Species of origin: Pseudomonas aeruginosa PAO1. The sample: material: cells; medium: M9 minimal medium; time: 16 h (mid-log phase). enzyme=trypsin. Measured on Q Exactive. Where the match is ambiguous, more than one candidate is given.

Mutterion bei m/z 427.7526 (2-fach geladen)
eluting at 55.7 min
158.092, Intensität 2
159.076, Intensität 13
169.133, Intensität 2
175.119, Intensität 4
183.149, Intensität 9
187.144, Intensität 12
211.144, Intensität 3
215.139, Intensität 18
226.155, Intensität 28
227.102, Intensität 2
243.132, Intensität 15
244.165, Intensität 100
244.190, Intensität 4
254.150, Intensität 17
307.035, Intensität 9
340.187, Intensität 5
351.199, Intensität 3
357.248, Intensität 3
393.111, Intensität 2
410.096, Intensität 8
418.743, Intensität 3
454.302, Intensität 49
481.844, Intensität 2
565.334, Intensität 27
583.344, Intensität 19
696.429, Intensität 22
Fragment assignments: {"244.165": "y2", "357.248": "y3", "454.302": "y4", "583.344": "y5", "696.429": "y6", "159.076": "b2", "226.155": "y2-H2O", "565.334": "y5-H2O", "254.150": "b3-H2O", "418.743": "parent-H2O++", "183.149": "int PL-CO", "187.144": "int TI-CO", "211.144": "int PL", "215.139": "int TI", "227.102": "int EP", "243.132": "int IE", "340.187": "int IEP"}
Peptide call: GTIEPLPK
Conf.: 0.99
Elemental formula: C39H67N9O12
Monoisotopic mass: 853.4909 Da
Precursor mass error: -0.3 ppm
Intensity explained: 91%
Bonds covered: 5 of 7
Source protein: Type IV pilus inner membrane component PilP (pilP, G3XCX7)
Protein positions: 40-47